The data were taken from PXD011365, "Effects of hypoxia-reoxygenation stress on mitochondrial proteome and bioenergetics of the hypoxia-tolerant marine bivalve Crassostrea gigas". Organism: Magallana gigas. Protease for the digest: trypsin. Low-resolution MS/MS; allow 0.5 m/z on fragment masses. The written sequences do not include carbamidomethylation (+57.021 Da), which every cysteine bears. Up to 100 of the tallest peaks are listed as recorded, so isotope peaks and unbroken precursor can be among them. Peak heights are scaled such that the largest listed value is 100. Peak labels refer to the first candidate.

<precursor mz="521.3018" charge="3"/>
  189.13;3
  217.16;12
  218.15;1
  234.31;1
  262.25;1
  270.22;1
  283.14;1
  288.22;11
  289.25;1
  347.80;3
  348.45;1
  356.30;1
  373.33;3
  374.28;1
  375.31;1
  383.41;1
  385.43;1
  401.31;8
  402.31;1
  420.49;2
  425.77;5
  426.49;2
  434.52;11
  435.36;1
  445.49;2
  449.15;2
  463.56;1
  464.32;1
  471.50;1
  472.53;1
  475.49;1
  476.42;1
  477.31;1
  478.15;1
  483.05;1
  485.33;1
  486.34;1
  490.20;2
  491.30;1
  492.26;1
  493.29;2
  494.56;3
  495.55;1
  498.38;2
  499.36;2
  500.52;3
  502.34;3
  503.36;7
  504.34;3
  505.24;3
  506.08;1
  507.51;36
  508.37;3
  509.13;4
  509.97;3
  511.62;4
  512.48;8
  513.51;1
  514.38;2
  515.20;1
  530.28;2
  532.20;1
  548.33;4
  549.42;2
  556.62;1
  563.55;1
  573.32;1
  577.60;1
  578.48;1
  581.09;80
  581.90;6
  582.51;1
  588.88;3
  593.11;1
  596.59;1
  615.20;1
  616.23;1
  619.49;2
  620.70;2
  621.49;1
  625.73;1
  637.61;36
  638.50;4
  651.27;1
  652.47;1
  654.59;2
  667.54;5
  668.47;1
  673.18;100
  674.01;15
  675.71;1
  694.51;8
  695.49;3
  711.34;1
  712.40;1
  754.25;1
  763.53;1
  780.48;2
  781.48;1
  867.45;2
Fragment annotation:
y11^2+: 673.18
y9^2+: 581.09
y8^2+: 507.51
y10^2+: 637.61
b2: 217.16
b3: 288.22
b7^2+: 434.52
b4: 401.31
y6: 694.51
b5: 548.33
a2: 189.13
b10^2+: 588.88
y6 M+1: 695.49
y4: 498.38
b5-H2O: 530.28
b5 M+1: 549.42
b4 M+1: 402.31
Likeliest peptide: SEALFYRPVLLPR as its M+1 isotope
P(correct): 90%
Other possibilities: SEHLVEVPNRILR (prob. 5%)
Matched intensity: 66%
Bond coverage: 7 of 12